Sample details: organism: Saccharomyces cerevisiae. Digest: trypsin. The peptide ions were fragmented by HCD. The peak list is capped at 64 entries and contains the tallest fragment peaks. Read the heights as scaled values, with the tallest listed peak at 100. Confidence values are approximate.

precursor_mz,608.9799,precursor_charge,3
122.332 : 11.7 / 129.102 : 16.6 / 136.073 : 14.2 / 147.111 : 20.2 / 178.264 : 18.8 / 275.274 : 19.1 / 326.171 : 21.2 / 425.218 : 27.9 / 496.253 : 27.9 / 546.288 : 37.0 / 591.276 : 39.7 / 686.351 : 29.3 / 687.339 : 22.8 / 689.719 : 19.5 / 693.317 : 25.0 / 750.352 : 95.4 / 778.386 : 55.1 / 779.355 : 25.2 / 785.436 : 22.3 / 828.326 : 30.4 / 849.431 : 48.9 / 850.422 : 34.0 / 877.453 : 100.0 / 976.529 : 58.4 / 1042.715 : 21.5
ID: LVGGHEGAGVVVGM(ox)GENVK
Estimated probability: 0.90
Other possibilities: none
Formula: C77H129N23O26S
Error: -1.2 ppm
Cleavages seen: 7 of 18
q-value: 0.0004
Observed mass: 1823.918 Da
Residues whose order the peaks leave open: L1-G9, G15-V18
Annotation: {"y1-18": 129.102, "y1": 147.111, "y8^2+": 425.218, "y5": 546.288, "y7-64": 686.351, "y6": 693.317, "y7": 750.352, "b9": 778.386, "b10": 877.453, "b11": 976.529}